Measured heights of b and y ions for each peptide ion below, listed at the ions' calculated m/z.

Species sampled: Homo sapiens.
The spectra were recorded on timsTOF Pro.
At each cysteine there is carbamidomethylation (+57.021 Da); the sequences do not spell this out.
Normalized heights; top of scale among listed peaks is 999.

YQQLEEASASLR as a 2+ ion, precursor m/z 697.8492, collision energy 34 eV
(292.1292 999) = b(2)
(420.1878 359) = b(3)
(604.3413 401) = y(6)
(662.3144 645) = b(5)
(733.3839 602) = y(7)
(862.3941 707) = b(7)
(862.4265 220) = y(8)
(975.5106 325) = y(9)
(1103.5691 186) = y(10)

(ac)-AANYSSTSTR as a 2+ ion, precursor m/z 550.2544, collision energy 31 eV
(299.1350 160) = b(3)
(363.1987 104) = y(3)
(462.1983 267) = b(4)
(464.2463 182) = y(4)
(551.2784 696) = y(5)
(638.3104 999) = y(6)
(801.3737 489) = y(7)
(915.4166 285) = y(8)
(986.4537 154) = y(9)

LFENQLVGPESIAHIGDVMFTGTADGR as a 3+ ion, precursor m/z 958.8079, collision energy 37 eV
(632.3038 720) = b(5)
(677.3213 672) = y(7)
(824.3897 917) = y(8)
(844.4564 729) = b(7)
(901.4778 188) = b(8)
(955.4302 475) = y(9)
(987.4729 639) = y(19)++
(1015.9836 655) = y(20)++
(1054.4987 573) = y(10)
(1065.5178 999) = y(21)++
(1122.0599 679) = y(22)++
(1127.5731 459) = b(10)
(1243.1106 909) = y(24)++
(1307.6320 491) = y(25)++

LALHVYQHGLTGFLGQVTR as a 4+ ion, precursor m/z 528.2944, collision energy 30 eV
(375.2350 623) = y(3)
(439.2481 623) = y(8)++
(503.2936 533) = y(4)
(510.2747 743) = b(9)++
(534.3398 654) = b(5)
(560.3151 473) = y(5)
(645.8513 999) = b(12)++
(673.3992 586) = y(6)
(804.4383 458) = b(15)++
(825.4617 946) = b(7)

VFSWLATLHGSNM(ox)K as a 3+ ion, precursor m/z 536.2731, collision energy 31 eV
(544.2819 999) = y(10)++
(552.2446 634) = y(5)
(637.3215 619) = y(11)++
(689.3035 666) = y(6)
(903.4353 357) = y(8)
(1087.5564 729) = y(10)

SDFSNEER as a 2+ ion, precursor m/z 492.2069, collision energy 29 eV
(350.1347 525) = b(3)
(433.2041 743) = y(3)
(437.1667 147) = b(4)
(547.2471 474) = y(4)
(634.2791 999) = y(5)
(781.3475 756) = y(6)
(896.3745 813) = y(7)

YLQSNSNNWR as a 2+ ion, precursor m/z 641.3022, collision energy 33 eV
(405.2133 781) = b(3)
(475.2412 708) = y(3)
(492.2453 690) = b(4)
(589.2841 418) = y(4)
(676.3162 848) = y(5)
(693.3203 490) = b(6)
(790.3591 339) = y(6)
(877.3911 999) = y(7)
(1005.4497 412) = y(8)
(1118.5337 327) = y(9)

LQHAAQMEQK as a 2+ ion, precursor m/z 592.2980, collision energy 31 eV
(379.2088 844) = b(3)
(649.3416 655) = b(6)
(663.3130 542) = y(5)
(734.3502 603) = y(6)
(780.3821 999) = b(7)
(805.3873 319) = y(7)
(909.4247 655) = b(8)
(942.4462 594) = y(8)
(1037.4833 844) = b(9)

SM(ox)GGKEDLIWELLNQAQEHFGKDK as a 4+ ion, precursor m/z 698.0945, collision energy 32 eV
(447.2562 690) = y(4)
(474.2288 975) = b(9)++
(594.2938 560) = y(10)++
(606.2552 812) = b(6)
(631.7897 755) = b(11)++
(707.8573 934) = y(12)++
(721.2821 690) = b(7)
(764.3994 796) = y(13)++
(828.9207 300) = y(14)++
(834.3662 779) = b(8)
(860.4261 406) = y(7)
(921.9603 828) = y(15)++
(947.4503 999) = b(9)
(1187.5803 585) = y(10)

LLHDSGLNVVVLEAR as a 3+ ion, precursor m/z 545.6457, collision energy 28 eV
(244.6450 108) = y(4)++
(246.1561 150) = y(2)
(343.7134 145) = y(6)++
(364.2343 60) = b(3)
(368.7030 101) = b(7)++
(375.1987 82) = y(3)
(425.7245 80) = b(8)++
(475.2587 186) = b(9)++
(479.2613 101) = b(4)
(488.2827 316) = y(4)
(566.2933 81) = b(5)
(578.8379 23) = y(11)++
(587.3511 999) = y(5)
(623.3148 222) = b(6)
(686.4196 661) = y(6)
(704.8808 81) = y(13)++
(736.3988 295) = b(7)
(785.4880 137) = y(7)
(850.4418 565) = b(8)
(899.5309 98) = y(8)
(949.5101 239) = b(9)
(1048.5786 124) = b(10)

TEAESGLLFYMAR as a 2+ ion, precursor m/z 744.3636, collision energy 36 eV
(302.1347 656) = b(3)
(431.1772 797) = b(4)
(540.2599 656) = y(4)
(687.3283 478) = y(5)
(688.3148 999) = b(7)
(800.4124 313) = y(6)
(801.3989 570) = b(8)
(913.4964 478) = y(7)
(948.4673 588) = b(9)
(970.5179 159) = y(8)
(1057.5499 711) = y(9)
(1186.5925 454) = y(10)
(1257.6296 227) = y(11)

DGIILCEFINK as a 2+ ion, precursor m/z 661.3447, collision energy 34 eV
(261.1557 465) = y(2)
(286.1397 361) = b(3)
(374.2398 202) = y(3)
(399.2238 202) = b(4)
(521.3082 171) = y(4)
(650.3508 312) = y(5)
(672.3385 97) = b(6)
(801.3811 150) = b(7)
(810.3815 689) = y(6)
(923.4655 999) = y(7)
(948.4495 144) = b(8)
(1036.5496 640) = y(8)
(1061.5336 119) = b(9)
(1149.6337 110) = y(9)